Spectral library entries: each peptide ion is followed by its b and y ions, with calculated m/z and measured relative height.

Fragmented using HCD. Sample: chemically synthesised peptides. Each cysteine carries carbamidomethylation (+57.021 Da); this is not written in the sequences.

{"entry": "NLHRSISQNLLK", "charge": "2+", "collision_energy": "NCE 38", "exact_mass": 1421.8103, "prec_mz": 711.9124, "productMz": [147.113, 228.134, 260.197, 365.193, 373.281, 404.725, 468.754, 487.324, 521.294, 525.776, 582.318, 598.349, 608.326, 702.414, 721.410, 808.442, 936.501, 1050.544, 1058.632, 1163.628, 1276.712], "RelativeIntensity": [403, 85, 256, 117, 36, 86, 305, 38, 107, 999, 206, 96, 108, 34, 125, 82, 283, 505, 41, 176, 58], "label": ["y1", "b2", "y2", "b3", "y3", "b7²⁺", "b8²⁺", "y4", "b4", "b9²⁺", "b10²⁺", "y10²⁺", "b5", "y6", "b6", "b7", "b8", "b9", "y9", "b10", "b11"]}

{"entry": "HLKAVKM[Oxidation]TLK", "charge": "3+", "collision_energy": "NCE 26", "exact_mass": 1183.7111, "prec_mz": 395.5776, "productMz": [147.113, 251.150, 275.179, 339.227, 463.268, 508.280, 519.810, 524.333, 636.375], "RelativeIntensity": [999, 531, 260, 287, 258, 252, 446, 457, 251], "label": ["y1", "b2", "b5²⁺", "b6²⁺", "b8²⁺", "y4", "b9²⁺", "y9²⁺", "y5"]}

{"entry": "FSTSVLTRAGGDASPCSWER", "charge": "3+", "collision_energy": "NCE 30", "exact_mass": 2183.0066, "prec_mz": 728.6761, "productMz": [175.119, 235.108, 417.682, 461.198, 632.320, 724.820, 737.304, 775.344, 831.886, 834.356, 881.420, 892.489, 921.388, 924.937, 975.460, 992.425, 1018.976, 1350.665], "RelativeIntensity": [138, 206, 451, 91, 76, 87, 105, 361, 999, 458, 452, 71, 174, 611, 690, 136, 349, 70], "label": ["y1", "b2", "y6²⁺", "y7²⁺", "b13²⁺", "y13²⁺", "y5", "y14²⁺", "y15²⁺", "y6", "y16²⁺", "b8", "y7", "y17²⁺", "y18²⁺", "y8", "y19²⁺", "b14"]}

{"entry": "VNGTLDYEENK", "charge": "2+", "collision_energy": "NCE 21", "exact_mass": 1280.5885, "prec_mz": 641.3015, "productMz": [147.113, 214.119, 261.156, 271.140, 372.188, 390.198, 485.272, 519.241, 534.746, 591.767, 600.299, 682.304, 763.362, 797.331, 892.405, 910.415, 1011.463, 1021.447, 1068.484, 1182.527], "RelativeIntensity": [52, 554, 131, 149, 152, 65, 80, 147, 61, 283, 78, 250, 31, 608, 45, 630, 199, 59, 999, 208], "label": ["y1", "b2", "y2", "b3", "b4", "y3", "b5", "y4", "y9²⁺", "y10²⁺", "b6", "y5", "b7", "y6", "b8", "y7", "y8", "b9", "y9", "y10"]}

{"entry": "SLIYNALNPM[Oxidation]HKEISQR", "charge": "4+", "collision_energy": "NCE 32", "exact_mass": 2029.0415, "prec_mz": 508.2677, "productMz": [175.119, 201.123, 254.149, 303.178, 314.207, 380.719, 381.198, 390.210, 419.212, 449.249, 456.907, 477.271, 480.586, 503.294, 518.600, 522.766, 571.293, 572.954, 591.314, 610.649, 619.317, 628.314, 632.336, 648.344, 662.351, 684.856, 720.375, 760.431, 777.396, 858.928, 897.490, 1044.526, 1141.578, 1255.621], "RelativeIntensity": [78, 547, 23, 21, 121, 23, 77, 147, 20, 142, 5, 26, 20, 138, 25, 118, 999, 54, 44, 11, 46, 531, 193, 12, 112, 254, 273, 117, 366, 147, 135, 13, 71, 18], "label": ["y1", "b2", "y6³⁺", "y2", "b3", "y6²⁺", "y9³⁺", "y3", "y10³⁺", "y7²⁺", "y11³⁺", "b4", "y12³⁺", "y4", "y13³⁺", "y8²⁺", "y9²⁺", "y14³⁺", "b5", "y15³⁺", "b16³⁺", "y10²⁺", "y5", "y16³⁺", "b6", "y11²⁺", "y12²⁺", "y6", "y13²⁺", "y14²⁺", "y7", "y8", "y9", "y10"]}

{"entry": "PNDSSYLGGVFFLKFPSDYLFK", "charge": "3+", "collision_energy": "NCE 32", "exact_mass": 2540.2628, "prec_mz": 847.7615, "productMz": [147.113, 212.103, 294.181, 327.130, 414.162, 570.329, 572.805, 664.257, 772.388, 776.416, 869.440, 882.972, 891.384, 939.514, 990.453, 1016.509, 1108.077, 1144.604, 1165.591, 1222.612, 1257.688, 1551.825], "RelativeIntensity": [306, 420, 663, 479, 182, 286, 110, 121, 100, 145, 999, 338, 137, 207, 190, 691, 158, 439, 156, 218, 302, 146], "label": ["y1", "b2", "y2", "b3", "b4", "y4", "y9²⁺", "b6", "y6", "y12²⁺", "y7", "y15²⁺", "b9", "y16²⁺", "b10", "y8", "y19²⁺", "y9", "y20²⁺", "y21²⁺", "y10", "y12"]}

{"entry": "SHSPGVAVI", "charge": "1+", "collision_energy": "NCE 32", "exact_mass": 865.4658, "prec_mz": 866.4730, "productMz": [225.098, 231.170, 312.130, 466.204, 555.350, 565.273, 636.310, 642.382, 735.378, 779.441], "RelativeIntensity": [589, 29, 792, 92, 999, 271, 309, 216, 264, 30], "label": ["b2", "y2", "b3", "b5", "y6", "b6", "b7", "y7", "b8", "y8"]}

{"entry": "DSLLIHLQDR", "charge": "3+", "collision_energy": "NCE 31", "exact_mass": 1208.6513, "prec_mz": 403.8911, "productMz": [175.119, 203.066, 290.146, 334.677, 391.219, 418.204, 447.761, 504.303, 531.289, 547.819, 668.347, 781.432, 894.516], "RelativeIntensity": [168, 117, 39, 999, 351, 213, 314, 129, 571, 10, 554, 219, 40], "label": ["y1", "b2", "y2", "y5²⁺", "y6²⁺", "y3", "y7²⁺", "y8²⁺", "y4", "y9²⁺", "y5", "y6", "y7"]}

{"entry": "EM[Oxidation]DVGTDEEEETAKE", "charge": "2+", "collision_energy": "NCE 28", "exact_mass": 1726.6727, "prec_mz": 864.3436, "productMz": [148.060, 276.155, 277.085, 347.193, 392.112, 448.240, 491.181, 548.202, 577.283, 649.250, 668.791, 706.325, 726.305, 764.277, 790.817, 799.822, 835.368, 893.319, 964.411, 1022.362, 1079.438, 1151.405, 1180.485, 1237.507, 1280.447, 1336.575, 1381.495, 1451.602], "RelativeIntensity": [10, 206, 185, 137, 215, 212, 144, 24, 124, 20, 19, 104, 10, 12, 6, 17, 102, 15, 112, 15, 225, 9, 161, 999, 11, 113, 7, 199], "label": ["y1", "y2", "b2", "y3", "b3", "y4", "b4", "b5", "y5", "b6", "y12²⁺", "y6", "y13²⁺", "b7", "b14²⁺", "y14²⁺", "y7", "b8", "y8", "b9", "y9", "b10", "y10", "y11", "b11", "y12", "b12", "y13"]}

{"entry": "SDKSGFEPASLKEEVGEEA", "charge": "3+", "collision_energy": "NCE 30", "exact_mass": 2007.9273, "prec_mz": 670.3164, "productMz": [203.066, 219.098, 311.645, 331.161, 348.140, 376.167, 405.162, 418.193, 424.693, 460.211, 475.215, 503.727, 504.230, 622.283, 629.812, 688.838, 751.326, 753.360, 802.894, 831.404, 848.378, 890.410, 895.926, 919.416, 960.447, 961.455, 1003.494, 1006.448, 1090.526, 1119.532, 1161.563, 1247.627, 1258.616], "RelativeIntensity": [73, 425, 18, 122, 30, 125, 85, 122, 233, 83, 87, 31, 90, 309, 77, 82, 999, 295, 168, 198, 24, 96, 355, 146, 78, 50, 46, 92, 84, 146, 22, 24, 25], "label": ["b2", "y2", "b6²⁺", "b3", "y3", "b7²⁺", "y4", "b4", "b8²⁺", "b9²⁺", "b5", "b10²⁺", "y5", "b6", "y12²⁺", "b13²⁺", "b7", "b14²⁺", "b15²⁺", "b16²⁺", "b8", "y8", "b17²⁺", "b9", "b18²⁺", "y18²⁺", "y9", "b10", "y10", "b11", "y11", "b12", "y12"]}

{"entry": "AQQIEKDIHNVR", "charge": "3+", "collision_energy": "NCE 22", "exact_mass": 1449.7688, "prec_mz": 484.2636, "productMz": [175.119, 200.103, 263.148, 274.187, 319.690, 328.162, 377.204, 388.230, 407.209, 441.246, 441.251, 463.751, 505.773, 525.289, 532.280, 562.315, 570.288, 589.302, 626.344, 638.373, 638.836, 690.373, 753.400, 813.410, 881.495, 926.494, 1010.538], "RelativeIntensity": [12, 302, 125, 7, 628, 87, 18, 97, 19, 125, 125, 5, 150, 96, 45, 355, 16, 12, 999, 25, 4, 17, 33, 293, 6, 29, 20], "label": ["y1", "b2", "y4²⁺", "y2", "y5²⁺", "b3", "y6²⁺", "y3", "b7²⁺", "b4", "y7²⁺", "b8²⁺", "y8²⁺", "y4", "b9²⁺", "y9²⁺", "b5", "b10²⁺", "y10²⁺", "y5", "b11²⁺", "y11²⁺", "y6", "b7", "y7", "b8", "y8"]}